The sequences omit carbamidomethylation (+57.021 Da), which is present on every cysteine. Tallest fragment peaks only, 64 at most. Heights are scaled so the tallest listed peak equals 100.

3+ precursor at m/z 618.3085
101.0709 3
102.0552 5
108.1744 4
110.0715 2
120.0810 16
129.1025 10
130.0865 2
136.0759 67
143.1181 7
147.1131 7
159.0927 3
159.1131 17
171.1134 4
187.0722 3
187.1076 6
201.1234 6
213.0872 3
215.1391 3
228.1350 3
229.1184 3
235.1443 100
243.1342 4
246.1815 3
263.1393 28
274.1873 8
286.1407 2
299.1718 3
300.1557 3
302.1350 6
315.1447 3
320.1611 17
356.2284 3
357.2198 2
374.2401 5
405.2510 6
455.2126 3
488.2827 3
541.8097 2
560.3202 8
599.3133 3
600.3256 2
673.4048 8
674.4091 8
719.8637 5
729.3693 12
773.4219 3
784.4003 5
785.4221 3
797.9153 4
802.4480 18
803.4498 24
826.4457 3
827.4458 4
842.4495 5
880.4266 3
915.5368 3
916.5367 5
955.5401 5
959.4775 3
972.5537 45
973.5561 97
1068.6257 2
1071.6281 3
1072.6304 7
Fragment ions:
m/z 102.0552: Imm-E
m/z 120.0810: Imm-F
m/z 187.0722: b2
m/z 274.1873: y2
m/z 286.1407: b3
m/z 488.2827: y4
m/z 719.8637: y13^2
m/z 773.4219: y7
m/z 784.4003: y14^2
m/z 826.4457: y8-H2O
m/z 959.4775: y9
Assignment: ADVEGFFKDAGEVVDVR, 90%
Modified residues: none
Calculated monoisotopic mass: 1851.9003 Da
Mass error: +1.8 ppm
Explained intensity: 9%
Bonds covered: 7 of 16
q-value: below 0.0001
Observed mass: 1851.904 Da
Probable co-eluting peptide: YVGLELWQVK (2+, m/z 617.85): y1 147.1131, y2 246.1815, b2 263.1393, b3 320.1611, y3 374.2401, y4 560.3202, y5 673.4048, y6 802.4480, y7 915.5368, y8 972.5537, y9 1071.6281

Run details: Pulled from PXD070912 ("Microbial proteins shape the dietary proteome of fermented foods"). Bead-beating lysis in 5% SDS, S-Trap digestion with trypsin, 1 µg peptides on 75 cm PepMap C18 nanoLC, 140 min gradient, Orbitrap Exploris 480 DDA top-15. The sample: material: tempeh; extract: SDS lysate, S-Trap tryptic peptides. The proteins were cleaved with trypsin. The spectra come from Orbitrap Exploris 480, and fragmentation was by HCD.